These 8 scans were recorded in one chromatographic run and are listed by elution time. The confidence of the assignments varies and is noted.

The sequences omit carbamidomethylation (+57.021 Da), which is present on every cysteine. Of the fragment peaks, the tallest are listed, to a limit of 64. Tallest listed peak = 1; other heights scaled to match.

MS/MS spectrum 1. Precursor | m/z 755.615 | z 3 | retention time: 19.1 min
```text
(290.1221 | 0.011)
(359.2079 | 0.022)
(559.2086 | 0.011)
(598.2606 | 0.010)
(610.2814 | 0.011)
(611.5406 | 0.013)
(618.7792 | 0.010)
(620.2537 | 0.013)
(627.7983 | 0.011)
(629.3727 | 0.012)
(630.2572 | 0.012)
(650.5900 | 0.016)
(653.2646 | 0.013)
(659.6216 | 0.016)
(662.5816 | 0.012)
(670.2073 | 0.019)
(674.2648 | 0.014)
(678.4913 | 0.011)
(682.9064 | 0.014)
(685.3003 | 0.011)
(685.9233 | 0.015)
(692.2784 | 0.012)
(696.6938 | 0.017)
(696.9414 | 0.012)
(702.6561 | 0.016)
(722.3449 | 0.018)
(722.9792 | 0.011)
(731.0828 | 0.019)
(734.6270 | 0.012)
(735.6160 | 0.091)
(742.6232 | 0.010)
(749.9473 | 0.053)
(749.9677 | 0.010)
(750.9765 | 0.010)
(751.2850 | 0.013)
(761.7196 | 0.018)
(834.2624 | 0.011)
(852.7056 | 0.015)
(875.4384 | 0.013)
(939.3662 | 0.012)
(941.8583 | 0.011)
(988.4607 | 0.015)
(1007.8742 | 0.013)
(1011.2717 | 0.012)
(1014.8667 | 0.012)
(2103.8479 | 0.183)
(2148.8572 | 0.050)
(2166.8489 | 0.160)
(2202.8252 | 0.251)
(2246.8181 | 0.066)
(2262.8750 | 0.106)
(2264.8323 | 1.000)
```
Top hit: CQEAQNGSES[Phospho]EVWTHQS[Phospho]K 15%; CQEAQNGS[Phospho]ESEVWTHQS[Phospho]K 15%; CQEAQNGSESEVWT[Phospho]HQS[Phospho]K 10%; CQEAQNGSES[Phospho]EVWT[Phospho]HQSK 5%; another sequence or form 55%
The site of the modification is ambiguous.
Marked peaks (best match):
| m/z | ion |
|---|---|
| 290.1221 | y4++ |
| 749.9473 | parent-NH3+++ |
| 2264.8323 | parent |

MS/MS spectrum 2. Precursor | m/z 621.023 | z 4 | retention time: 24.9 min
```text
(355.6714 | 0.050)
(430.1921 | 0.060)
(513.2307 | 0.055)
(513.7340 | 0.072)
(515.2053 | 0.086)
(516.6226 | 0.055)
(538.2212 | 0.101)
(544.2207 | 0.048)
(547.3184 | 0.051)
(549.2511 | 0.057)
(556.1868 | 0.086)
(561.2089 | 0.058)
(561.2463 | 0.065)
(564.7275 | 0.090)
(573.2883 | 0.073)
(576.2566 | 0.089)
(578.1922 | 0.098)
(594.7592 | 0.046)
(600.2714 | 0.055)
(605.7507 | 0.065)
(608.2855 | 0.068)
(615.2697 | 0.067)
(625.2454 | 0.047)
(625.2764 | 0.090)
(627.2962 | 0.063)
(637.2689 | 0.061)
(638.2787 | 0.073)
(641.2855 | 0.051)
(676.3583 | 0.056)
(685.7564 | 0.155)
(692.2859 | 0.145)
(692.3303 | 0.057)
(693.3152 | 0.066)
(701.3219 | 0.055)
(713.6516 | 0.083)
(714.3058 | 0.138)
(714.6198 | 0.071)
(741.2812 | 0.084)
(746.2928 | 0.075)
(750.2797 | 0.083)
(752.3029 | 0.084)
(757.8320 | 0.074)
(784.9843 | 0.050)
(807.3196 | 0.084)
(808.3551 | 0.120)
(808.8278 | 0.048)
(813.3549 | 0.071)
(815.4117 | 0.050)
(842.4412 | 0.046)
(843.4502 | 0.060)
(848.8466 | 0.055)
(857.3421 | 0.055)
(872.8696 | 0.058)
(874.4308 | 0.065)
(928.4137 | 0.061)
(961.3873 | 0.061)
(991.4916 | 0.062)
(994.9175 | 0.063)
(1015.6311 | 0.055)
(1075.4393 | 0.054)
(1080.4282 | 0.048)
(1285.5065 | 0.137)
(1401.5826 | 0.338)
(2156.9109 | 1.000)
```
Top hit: LLPEGEETLESDDEKDEHTS[Phospho]K 45%; LLPEGEETLES[Phospho]DDEKDEHTSK 20%; LLPEGEETLESDDEKDEHT[Phospho]SK 20%
The site of the modification is ambiguous.
Marked peaks (best match):
| m/z | ion |
|---|---|
| 538.2212 | y13+++ |
| 685.7564 | y11++ |
| 741.2812 | y12-H2O++ |
| 750.2797 | y12++ |
| 752.3029 | y19+++ |
| 757.8320 | y13-H3PO4++ |
| 808.3551 | y14-H3PO4++ |
| 848.8466 | y14-NH3++ |
| 857.3421 | y14++ |
| 872.8696 | y15-H3PO4++ |
| 1401.5826 | y12-H3PO4 |
| 2156.9109 | y19-H3PO4 |

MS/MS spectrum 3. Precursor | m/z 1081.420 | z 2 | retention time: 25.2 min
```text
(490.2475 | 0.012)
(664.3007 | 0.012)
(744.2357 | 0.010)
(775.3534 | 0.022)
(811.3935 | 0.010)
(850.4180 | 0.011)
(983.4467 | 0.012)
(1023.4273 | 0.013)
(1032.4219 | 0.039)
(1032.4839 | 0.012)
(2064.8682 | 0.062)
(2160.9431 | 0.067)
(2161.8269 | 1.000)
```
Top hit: unknown

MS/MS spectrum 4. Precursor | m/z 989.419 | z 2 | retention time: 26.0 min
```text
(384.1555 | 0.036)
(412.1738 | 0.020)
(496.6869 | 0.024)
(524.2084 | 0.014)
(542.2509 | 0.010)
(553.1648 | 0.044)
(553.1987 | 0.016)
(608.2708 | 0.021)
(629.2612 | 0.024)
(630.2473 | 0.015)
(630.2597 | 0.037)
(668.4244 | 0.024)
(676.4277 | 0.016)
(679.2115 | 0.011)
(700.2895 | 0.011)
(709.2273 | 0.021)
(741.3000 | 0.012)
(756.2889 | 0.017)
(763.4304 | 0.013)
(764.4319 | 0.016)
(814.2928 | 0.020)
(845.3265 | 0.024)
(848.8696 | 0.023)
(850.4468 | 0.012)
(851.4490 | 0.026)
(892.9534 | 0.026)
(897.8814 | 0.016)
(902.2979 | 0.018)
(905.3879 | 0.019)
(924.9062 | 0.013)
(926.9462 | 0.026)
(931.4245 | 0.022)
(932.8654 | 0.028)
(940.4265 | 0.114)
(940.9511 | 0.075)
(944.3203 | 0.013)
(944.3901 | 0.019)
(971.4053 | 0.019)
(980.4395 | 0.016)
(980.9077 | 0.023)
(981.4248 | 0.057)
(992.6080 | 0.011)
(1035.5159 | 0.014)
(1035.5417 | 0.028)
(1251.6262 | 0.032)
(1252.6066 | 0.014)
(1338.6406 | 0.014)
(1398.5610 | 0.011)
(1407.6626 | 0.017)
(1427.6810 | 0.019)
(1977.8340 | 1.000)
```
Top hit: ANS[Phospho]EASSSEGQSSLSSLEK 80%; ANSEAS[Phospho]SSEGQSSLSSLEK 10%
The site of the modification is ambiguous.
Marked peaks (best match):
| m/z | ion |
|---|---|
| 384.1555 | b4-H3PO4 |
| 553.1648 | b5 |
| 629.2612 | b7-H3PO4 |
| 709.2273 | b7-H2O |
| 763.4304 | y7 |
| 845.3265 | b9-H3PO4 |
| 850.4468 | y8 |
| 940.4265 | parent-H3PO4++ |
| 980.9077 | parent-NH3++ |
| 1035.5417 | y10 |
| 1251.6262 | y12 |
| 1338.6406 | y13 |
| 1407.6626 | y14-H2O |
| 1977.8340 | parent |

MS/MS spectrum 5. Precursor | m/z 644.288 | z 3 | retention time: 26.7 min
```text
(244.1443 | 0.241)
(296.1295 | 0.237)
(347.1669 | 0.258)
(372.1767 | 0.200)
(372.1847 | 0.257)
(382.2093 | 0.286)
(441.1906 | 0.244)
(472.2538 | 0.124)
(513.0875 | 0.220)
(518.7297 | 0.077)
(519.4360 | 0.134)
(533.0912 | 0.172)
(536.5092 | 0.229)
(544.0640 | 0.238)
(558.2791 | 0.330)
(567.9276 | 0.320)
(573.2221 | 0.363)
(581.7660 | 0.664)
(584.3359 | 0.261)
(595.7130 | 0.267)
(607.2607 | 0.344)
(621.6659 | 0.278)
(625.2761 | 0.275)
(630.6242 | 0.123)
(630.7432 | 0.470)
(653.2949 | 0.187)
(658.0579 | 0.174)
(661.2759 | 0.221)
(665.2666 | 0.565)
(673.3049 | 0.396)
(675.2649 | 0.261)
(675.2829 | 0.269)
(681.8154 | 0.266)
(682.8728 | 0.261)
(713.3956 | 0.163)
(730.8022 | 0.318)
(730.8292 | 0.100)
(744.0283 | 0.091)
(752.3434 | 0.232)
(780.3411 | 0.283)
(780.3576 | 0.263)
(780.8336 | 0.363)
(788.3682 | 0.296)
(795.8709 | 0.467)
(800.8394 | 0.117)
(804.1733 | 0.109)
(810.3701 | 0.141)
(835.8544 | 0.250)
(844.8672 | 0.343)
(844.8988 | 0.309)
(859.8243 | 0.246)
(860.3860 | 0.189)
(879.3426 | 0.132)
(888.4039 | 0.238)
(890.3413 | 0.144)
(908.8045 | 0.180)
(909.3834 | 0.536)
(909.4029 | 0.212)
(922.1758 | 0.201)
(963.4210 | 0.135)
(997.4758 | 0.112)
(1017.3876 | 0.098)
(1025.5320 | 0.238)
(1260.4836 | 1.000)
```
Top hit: IEEVLSPEGS[Phospho]PSKS[Phospho]PSK 40%; IEEVLSPEGSPSKS[Phospho]PS[Phospho]K 25%; IEEVLSPEGSPS[Phospho]KS[Phospho]PSK 15%; IEEVLSPEGS[Phospho]PS[Phospho]KSPSK 10%
The site of the modification is ambiguous.
Marked peaks (best match):
| m/z | ion |
|---|---|
| 372.1767 | b3 |
| 573.2221 | y10-H2O++ |
| 581.7660 | y11-H3PO4++ |
| 584.3359 | b5 |
| 625.2761 | y12-H3PO4++ |
| 630.7432 | y11++ |
| 665.2666 | y12-H2O++ |
| 681.8154 | y13-H3PO4++ |
| 730.8022 | y13++ |
| 780.3411 | y14++ |
| 795.8709 | y15-H3PO4++ |
| 800.8394 | b14++ |
| 810.3701 | y7 |
| 835.8544 | y15-H2O++ |
| 844.8672 | y15++ |
| 860.3860 | y16-H3PO4++ |
| 909.3834 | y16++ |
| 1017.3876 | y9-NH3 |
| 1260.4836 | y11 |

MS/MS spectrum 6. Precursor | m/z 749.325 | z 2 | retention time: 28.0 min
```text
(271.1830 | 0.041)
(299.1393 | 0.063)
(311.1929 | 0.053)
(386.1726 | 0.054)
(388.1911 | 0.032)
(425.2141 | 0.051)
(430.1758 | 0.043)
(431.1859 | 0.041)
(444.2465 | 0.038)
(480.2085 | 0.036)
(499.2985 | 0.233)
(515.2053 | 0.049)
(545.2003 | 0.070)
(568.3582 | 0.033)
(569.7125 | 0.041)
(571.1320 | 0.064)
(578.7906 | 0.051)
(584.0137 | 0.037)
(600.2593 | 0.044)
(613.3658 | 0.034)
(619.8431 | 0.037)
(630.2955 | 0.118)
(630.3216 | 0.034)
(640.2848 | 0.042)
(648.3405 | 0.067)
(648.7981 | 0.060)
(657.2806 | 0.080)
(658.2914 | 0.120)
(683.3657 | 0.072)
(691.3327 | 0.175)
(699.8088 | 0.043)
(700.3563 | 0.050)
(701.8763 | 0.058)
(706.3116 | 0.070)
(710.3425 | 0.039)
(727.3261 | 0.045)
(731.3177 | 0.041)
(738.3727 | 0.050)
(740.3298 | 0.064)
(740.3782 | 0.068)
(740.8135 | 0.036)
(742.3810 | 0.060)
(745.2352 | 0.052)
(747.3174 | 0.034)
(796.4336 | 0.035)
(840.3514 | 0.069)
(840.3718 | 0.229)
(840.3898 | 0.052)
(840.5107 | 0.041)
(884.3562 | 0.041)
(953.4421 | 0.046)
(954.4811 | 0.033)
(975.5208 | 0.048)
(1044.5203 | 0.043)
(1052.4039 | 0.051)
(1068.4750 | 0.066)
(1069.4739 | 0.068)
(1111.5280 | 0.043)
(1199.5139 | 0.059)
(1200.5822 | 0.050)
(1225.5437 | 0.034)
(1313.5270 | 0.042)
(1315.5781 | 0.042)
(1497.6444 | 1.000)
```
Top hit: SPNMDISSS[Phospho]PNIR 65%; SPNMDISS[Phospho]SPNIR 15%; SPNMDIS[Phospho]SSPNIR 15%
The site of the modification is ambiguous.
Marked peaks (best match):
| m/z | ion |
|---|---|
| 299.1393 | b3 |
| 430.1758 | b4 |
| 499.2985 | y4 |
| 545.2003 | b5 |
| 600.2593 | y10++ |
| 630.2955 | a6 |
| 640.2848 | b6-H2O |
| 657.2806 | y11++ |
| 658.2914 | b6 |
| 740.3298 | parent-H2O++ |
| 740.8135 | parent-NH3++ |
| 742.3810 | y7-H3PO4 |
| 840.3514 | y7 |
| 953.4421 | y8 |
| 1068.4750 | y9 |
| 1069.4739 | y9 13C |
| 1199.5139 | y10 |
| 1225.5437 | b12-H3PO4 |
| 1497.6444 | parent |

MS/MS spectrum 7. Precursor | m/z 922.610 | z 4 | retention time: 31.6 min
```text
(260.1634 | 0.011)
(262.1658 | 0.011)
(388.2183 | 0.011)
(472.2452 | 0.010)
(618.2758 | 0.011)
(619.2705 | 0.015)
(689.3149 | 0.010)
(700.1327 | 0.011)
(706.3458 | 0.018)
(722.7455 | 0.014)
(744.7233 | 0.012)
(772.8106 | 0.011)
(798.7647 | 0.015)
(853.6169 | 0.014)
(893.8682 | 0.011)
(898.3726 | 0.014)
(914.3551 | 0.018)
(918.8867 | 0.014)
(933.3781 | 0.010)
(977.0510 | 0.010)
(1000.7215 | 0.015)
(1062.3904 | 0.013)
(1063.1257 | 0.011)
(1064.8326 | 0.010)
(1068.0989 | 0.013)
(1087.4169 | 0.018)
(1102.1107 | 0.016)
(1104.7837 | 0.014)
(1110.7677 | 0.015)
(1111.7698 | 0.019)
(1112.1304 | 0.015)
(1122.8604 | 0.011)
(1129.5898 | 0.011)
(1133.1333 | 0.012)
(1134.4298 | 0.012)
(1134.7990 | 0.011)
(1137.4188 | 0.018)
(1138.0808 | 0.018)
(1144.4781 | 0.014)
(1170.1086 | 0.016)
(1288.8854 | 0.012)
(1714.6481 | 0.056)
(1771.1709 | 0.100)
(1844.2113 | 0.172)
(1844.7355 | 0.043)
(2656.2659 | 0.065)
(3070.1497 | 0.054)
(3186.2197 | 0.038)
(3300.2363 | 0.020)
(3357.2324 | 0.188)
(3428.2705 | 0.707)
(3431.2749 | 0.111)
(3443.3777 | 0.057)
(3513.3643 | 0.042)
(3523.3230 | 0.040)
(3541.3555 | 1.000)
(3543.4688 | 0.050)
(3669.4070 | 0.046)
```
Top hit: T[Phospho]RDDGDEEGLLTHSEEELEHS[Phospho]QDTDADDGALQ 15%; TRDDGDEEGLLTHS[Phospho]EEELEHS[Phospho]QDTDADDGALQ 10%; T[Phospho]RDDGDEEGLLTHS[Phospho]EEELEHSQDTDADDGALQ 10%; T[Phospho]RDDGDEEGLLTHSEEELEHSQDT[Phospho]DADDGALQ 5%; another sequence or form 60%
The site of the modification is ambiguous.
Marked peaks (best match):
| m/z | ion |
|---|---|
| 260.1634 | y2 |
| 388.2183 | y4 |
| 618.2758 | y6 |
| 689.3149 | y7 |
| 1062.3904 | b27+++ |
| 1714.6481 | b30++ |
| 1771.1709 | b31++ |
| 1844.2113 | parent++ |
| 3070.1497 | b26 |
| 3300.2363 | b28 |
| 3357.2324 | b29 |
| 3428.2705 | b30 |
| 3443.3777 | b31-H3PO4 |
| 3513.3643 | a31 |
| 3523.3230 | b31-H2O |
| 3541.3555 | b31 |

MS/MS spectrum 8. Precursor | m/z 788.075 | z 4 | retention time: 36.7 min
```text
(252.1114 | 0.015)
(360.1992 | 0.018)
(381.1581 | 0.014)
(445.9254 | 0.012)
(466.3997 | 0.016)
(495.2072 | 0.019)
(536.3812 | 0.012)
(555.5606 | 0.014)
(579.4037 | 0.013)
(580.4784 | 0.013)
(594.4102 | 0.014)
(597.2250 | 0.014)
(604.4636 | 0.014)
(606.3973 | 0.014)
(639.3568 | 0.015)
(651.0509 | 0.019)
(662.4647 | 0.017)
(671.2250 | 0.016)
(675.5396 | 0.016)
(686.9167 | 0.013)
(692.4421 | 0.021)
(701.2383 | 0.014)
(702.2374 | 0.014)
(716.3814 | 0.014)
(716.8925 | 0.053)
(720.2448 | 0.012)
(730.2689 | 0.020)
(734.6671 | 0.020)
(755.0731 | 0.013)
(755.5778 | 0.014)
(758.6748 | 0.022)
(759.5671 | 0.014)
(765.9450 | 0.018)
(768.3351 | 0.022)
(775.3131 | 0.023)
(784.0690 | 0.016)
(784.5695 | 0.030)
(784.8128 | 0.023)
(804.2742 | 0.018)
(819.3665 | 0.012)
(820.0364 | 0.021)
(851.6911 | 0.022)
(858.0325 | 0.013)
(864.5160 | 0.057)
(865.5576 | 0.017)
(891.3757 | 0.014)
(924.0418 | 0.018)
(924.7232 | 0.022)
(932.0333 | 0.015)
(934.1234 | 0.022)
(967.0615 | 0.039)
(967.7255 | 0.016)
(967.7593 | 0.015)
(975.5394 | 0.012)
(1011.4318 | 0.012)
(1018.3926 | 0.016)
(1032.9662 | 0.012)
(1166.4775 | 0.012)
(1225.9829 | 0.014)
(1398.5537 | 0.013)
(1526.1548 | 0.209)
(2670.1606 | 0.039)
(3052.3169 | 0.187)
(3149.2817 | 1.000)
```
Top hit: NHETDGGS[Phospho]AHGDDDDDGPHFEPVVPLPDK 55%; another sequence or form 45%
Marked peaks:
| m/z | ion |
|---|---|
| 252.1114 | b2 |
| 381.1581 | b3 |
| 597.2250 | b5 |
| 639.3568 | y11++ |
| 716.3814 | y13++ |
| 759.5671 | y28++++ |
| 851.6911 | y24+++ |
| 864.5160 | y8 |
| 975.5394 | y9-H2O |
| 3149.2817 | parent |

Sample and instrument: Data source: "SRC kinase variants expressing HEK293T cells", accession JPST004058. Derived from Homo sapiens. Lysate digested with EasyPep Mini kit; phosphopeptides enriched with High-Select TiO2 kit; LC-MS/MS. Protease for the digest: trypsin.